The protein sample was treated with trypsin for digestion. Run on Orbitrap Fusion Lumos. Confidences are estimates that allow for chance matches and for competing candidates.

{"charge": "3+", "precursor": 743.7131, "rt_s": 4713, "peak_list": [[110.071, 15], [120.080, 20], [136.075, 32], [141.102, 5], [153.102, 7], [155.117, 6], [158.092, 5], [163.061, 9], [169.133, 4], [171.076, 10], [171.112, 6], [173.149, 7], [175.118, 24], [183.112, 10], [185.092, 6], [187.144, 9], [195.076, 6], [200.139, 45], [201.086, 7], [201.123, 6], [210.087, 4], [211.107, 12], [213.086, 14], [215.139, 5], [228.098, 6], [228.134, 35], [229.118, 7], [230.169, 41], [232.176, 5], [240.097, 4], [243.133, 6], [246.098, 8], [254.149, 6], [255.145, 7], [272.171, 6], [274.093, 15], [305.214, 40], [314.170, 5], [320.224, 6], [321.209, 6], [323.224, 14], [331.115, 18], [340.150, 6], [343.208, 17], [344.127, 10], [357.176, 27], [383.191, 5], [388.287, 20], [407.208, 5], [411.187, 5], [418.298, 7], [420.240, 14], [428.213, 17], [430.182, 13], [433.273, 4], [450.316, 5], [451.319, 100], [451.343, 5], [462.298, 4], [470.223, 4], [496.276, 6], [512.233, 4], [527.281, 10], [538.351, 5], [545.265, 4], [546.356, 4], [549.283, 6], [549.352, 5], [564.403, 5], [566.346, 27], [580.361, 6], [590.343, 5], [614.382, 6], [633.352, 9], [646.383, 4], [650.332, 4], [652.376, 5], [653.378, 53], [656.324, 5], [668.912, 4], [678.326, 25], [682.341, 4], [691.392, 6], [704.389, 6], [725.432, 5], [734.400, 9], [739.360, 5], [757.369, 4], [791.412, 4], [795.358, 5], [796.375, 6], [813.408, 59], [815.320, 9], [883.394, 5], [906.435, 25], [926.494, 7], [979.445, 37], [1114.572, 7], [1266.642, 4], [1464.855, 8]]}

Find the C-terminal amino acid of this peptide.
K, lysine.

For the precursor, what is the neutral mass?
Subtract 1.00728 from the m/z and multiply the result by 3: 2228.117 Da.

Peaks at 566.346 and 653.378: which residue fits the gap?
Taking the difference yields 87.032, in agreement with serine (S), residue mass 87.032.

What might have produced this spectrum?
NLEAVETLGSTSTIC[+57.0215]SDK[+304.2071] (0.99)

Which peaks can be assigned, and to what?
y(1)+ (451.319), y(2)+ (566.346), y(3)+ (653.378), y(4)+ (813.408), y(4)++ (407.208), y(5)+ (926.494), y(7)+ (1114.572), b(2)+ (228.134), b(3)+ (357.176), b(4)+ (428.213), b(5)+ (527.281), b(6)+ (656.324), b(7)+ (757.369), y(4)-NH3+ (796.375), b(2)-NH3+ (211.107), b(3)-NH3+ (340.150), b(4)-NH3+ (411.187), b(7)-H2O+ (739.360), a(2)+ (200.139), internal LEA (314.170), tag ion (305.214)